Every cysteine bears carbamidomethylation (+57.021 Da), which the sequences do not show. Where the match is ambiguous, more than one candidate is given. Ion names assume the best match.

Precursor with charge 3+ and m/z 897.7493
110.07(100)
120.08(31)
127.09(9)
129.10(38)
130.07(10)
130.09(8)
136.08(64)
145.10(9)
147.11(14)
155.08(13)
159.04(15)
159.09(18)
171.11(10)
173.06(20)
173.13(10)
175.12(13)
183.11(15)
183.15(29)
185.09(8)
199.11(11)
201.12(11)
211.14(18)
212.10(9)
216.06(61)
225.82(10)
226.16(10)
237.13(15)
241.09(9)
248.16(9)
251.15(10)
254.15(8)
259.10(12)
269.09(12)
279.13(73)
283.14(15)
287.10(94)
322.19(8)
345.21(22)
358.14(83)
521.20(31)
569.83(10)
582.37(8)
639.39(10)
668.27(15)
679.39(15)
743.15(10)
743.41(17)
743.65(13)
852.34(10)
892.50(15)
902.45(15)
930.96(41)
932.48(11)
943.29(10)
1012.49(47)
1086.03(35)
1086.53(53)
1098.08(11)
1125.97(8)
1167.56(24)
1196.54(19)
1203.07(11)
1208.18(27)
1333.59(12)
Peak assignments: 147.11 = y1+ | 248.16 = y2+ | 345.21 = y3+ | 1196.54 = y10+ | 902.45 = y15++ | 930.96 = y16++ | 1012.49 = y17++ | 1086.03 = y18++ | 1167.56 = y19++ | 1203.07 = y20++ | 159.04 = b1+ | 216.06 = b2+ | 287.10 = b3+ | 358.14 = b4+ | 521.20 = b5+ | 668.27 = b6+ | 129.10 = y1-H2O+ | 130.09 = y1-NH3+ | 269.09 = b3-H2O+ | 259.10 = a3+ | 127.09 = internal GP-CO | 155.08 = internal GP | 171.11 = internal PT-CO | 183.15 = internal PI-CO | 199.11 = internal PT | 211.14 = internal PI | 251.15 = internal IH | 110.07 = imm(H) | 120.08 = imm(F) | 136.08 = imm(Y) | 1086.53 = y18++ 13C
ID: [Carbamyl]-DGAAYFYGPIFIHPEETEHEPTK, probable
Elemental formula: C124H171N29O39 | Monoisotopic mass: 2690.2289 Da | Mass error: -1.0 ppm | Explained intensity: 68% | Organism: Homo sapiens | Observed mass: 2690.226 Da | Residues the ladder does not order: P9-H13, P14-E20

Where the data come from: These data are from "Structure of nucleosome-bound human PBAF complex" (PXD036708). Sample species: Homo sapiens. Sample conditions: strain: Expi293F; material: purified recombinant PBAF complex bound to acetylated nucleosome; treatment: DSS cross-linking with ADP-BeF3. Protease for the digest: trypsin. Recorded with HCD fragmentation (instrument: Q Exactive).